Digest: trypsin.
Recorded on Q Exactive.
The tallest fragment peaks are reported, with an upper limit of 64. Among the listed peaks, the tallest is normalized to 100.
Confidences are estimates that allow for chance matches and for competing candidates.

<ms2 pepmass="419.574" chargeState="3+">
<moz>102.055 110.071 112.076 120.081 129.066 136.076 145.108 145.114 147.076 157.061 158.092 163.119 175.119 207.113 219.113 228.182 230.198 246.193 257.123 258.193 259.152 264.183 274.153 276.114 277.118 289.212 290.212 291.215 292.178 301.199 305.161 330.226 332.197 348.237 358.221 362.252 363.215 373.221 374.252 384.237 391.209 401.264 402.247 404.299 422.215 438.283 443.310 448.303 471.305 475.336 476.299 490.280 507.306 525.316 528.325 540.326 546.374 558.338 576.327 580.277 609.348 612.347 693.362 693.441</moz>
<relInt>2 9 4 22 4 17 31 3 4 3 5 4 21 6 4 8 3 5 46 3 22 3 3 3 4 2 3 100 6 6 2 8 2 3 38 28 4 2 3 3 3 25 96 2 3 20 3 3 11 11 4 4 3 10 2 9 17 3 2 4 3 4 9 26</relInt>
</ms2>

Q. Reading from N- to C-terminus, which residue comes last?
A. The residue is lysine (K).

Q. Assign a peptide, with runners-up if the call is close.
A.
#1 (itraq4)-NVISSSSFK(itraq4)	very high

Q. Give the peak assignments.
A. 120.081 (imm F); 145.108 (tag ion); 259.152 (b1); 291.215 (y1); 330.226 (a2); 358.221 (b2); 438.283 (y2); 443.310 (a3); 471.305 (b3); 507.306 (y3-H2O); 525.316 (y3); 540.326 (b4-H2O); 558.338 (b4); 612.347 (y4)

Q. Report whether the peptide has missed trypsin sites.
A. None.

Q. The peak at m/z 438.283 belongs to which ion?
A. The signal at m/z 438.283 corresponds to y2, namely the last 2 residues (FK), charge 1+.

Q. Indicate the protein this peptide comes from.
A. COP9 signalosome complex subunit 1 (Gps1, Q99LD4), residues 289 to 297.